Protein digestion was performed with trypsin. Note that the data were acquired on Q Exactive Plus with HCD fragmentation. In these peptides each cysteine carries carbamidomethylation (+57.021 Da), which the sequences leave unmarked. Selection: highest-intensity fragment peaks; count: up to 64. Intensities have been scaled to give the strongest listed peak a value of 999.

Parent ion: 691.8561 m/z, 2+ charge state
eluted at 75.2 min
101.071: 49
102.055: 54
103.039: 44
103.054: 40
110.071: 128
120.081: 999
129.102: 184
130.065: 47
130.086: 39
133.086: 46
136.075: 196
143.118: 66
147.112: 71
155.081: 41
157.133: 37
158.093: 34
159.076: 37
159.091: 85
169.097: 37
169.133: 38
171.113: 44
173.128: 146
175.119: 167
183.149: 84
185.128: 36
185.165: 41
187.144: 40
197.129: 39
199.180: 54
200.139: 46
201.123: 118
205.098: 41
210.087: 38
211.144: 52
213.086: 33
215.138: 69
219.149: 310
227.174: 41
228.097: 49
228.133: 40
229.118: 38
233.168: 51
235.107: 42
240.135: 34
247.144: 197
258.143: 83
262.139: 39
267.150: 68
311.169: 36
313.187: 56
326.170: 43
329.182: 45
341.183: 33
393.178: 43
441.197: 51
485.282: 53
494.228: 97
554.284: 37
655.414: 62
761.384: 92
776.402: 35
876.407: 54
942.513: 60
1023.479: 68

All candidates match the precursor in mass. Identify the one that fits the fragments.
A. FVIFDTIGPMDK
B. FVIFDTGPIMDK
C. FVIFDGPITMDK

C (FVIFDGPITMDK).

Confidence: confident
Interpreted peaks: 120.08 is immonium F, 219.15 is a2, 247.14 is b2, 129.10 is y1-H2O, 494.23 is y4, 761.38 is y7, 147.11 is y1, 1023.48 is y9, 876.41 is y8, 393.18 is y3, 130.09 is y1-NH3, 262.14 is y2, 776.40 is b7